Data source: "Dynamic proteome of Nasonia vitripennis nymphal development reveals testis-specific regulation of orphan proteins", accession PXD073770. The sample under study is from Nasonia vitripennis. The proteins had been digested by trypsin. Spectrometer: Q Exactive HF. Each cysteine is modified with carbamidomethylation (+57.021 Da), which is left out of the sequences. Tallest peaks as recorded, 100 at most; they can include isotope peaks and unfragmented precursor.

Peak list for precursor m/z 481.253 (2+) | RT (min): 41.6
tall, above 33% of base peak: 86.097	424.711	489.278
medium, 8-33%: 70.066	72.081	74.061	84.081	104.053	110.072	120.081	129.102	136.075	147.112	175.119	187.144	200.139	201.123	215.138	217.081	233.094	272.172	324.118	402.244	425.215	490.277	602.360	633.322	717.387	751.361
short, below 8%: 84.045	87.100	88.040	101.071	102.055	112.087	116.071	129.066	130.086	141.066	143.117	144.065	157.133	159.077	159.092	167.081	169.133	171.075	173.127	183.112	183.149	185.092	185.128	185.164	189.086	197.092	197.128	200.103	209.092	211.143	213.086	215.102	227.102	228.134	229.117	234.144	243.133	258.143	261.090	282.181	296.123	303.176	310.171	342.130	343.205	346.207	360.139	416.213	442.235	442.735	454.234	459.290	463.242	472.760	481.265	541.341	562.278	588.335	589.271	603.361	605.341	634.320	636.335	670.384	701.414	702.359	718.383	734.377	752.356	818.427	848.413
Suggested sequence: [Acetyl]-TTDISVQR (very high)
Monoisotopic mass: 960.4876 Da
Explained intensity: 37%
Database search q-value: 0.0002
Measured neutral mass: 960.491 Da
Order taken from the database: none
Explained peaks: immonium L/I = 86.097 | y4 = 489.278 | y5 = 602.360 | immonium V = 72.081 | y1 = 175.119 | immonium T = 74.061 | y6 = 717.387 | y3 = 402.244 | y4 13C = 490.277 | b3-18 = 342.130 | b1 = 144.065 | b2-18 = 227.102 | immonium D = 88.040 | y2 = 303.176 | immonium Q = 101.071 | immonium L/I 13C = 87.100 | b3 = 360.139 | a1 = 116.071 | immonium Q-17 = 84.045 | y7 = 818.427 | y5 13C = 603.361 | immonium R-17 = 112.087